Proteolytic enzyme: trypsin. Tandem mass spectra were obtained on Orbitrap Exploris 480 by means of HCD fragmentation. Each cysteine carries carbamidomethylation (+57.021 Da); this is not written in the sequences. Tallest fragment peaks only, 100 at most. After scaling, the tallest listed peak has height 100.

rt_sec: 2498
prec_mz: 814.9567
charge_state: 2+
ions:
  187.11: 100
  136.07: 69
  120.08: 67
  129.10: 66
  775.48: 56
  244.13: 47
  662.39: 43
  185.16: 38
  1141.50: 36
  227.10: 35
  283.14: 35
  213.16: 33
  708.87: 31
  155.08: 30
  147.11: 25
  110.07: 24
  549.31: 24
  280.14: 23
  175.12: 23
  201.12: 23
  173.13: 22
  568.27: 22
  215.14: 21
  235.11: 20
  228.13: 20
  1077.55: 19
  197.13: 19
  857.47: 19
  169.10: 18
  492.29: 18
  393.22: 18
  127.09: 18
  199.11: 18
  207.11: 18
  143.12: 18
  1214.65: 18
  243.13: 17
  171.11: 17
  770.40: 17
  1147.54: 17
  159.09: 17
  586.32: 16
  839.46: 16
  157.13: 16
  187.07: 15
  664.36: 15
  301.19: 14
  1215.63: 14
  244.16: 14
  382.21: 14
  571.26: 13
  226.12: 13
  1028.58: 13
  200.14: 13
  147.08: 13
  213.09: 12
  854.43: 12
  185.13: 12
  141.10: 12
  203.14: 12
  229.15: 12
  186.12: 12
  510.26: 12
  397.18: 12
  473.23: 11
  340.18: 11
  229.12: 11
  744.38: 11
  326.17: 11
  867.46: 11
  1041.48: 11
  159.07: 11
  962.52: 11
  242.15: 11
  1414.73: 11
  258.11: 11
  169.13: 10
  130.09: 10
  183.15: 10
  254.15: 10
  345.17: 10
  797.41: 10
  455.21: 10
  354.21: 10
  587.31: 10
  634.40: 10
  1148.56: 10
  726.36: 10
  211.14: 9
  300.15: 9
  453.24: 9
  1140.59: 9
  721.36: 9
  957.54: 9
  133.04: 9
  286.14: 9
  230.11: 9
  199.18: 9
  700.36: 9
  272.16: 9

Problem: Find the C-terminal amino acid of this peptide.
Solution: Alanine [A].

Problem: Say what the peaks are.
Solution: 187.11 (y2), 775.48 (b8), 244.13 (y3), 662.39 (b7), 110.07 (imm(H)), 549.31 (b6), 280.14 (b3), 169.10 (y2-H2O), 492.29 (b5), 393.22 (b4), 226.12 (y3-H2O), 854.43 (y9), 345.17 (y4), 634.40 (a7)

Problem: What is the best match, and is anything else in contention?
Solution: AAHIVGLLPANNLTGPA
Confidence in the match: 99%
Alternative assignments: -

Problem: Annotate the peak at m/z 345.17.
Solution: Peak at m/z 345.17, assigned y4: the last 4 residues (TGPA), charge 1+.